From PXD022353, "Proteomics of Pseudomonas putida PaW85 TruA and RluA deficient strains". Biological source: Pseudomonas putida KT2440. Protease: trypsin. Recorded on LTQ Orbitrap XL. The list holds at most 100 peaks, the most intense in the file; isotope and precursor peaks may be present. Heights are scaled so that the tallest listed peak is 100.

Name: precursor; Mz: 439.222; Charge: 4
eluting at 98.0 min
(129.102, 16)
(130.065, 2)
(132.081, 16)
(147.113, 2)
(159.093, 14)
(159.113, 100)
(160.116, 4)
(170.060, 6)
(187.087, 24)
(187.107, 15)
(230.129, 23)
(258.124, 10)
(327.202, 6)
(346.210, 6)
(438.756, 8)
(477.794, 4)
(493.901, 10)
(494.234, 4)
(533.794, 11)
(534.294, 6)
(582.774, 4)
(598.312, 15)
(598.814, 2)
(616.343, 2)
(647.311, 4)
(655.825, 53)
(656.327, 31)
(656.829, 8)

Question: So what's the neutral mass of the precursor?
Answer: It is 1752.859 Da, since (m/z − 1.00728) × 4 gives that value.

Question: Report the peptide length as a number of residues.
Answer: Peptide length = 15 residues.

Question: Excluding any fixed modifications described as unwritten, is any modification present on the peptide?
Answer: The answer is no.

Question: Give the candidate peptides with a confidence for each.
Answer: SVAWDEAENRLHAQK
ID confidence: near certain, 99%

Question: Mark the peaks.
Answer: 147.113 y1 +K | 346.210 y3 +AQ | 533.794 y9++ | 598.312 y10++ +E | 655.825 y11++ +D | 187.107 b2 +SV | 493.901 b13+++ | 129.102 y1-H2O | 647.311 y11-NH3++ | 159.113 a2 | 230.129 internal AW-CO | 258.124 internal AW | 159.093 imm W | 160.116 a2 isotope | 494.234 b13+++ isotope | 534.294 y9++ isotope | 598.814 y10++ isotope | 656.327 y11++ isotope | 656.829 y11++ 2nd isotope

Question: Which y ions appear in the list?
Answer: y1, y3, y9, y10 and y11.

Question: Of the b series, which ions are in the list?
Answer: b2 and b13.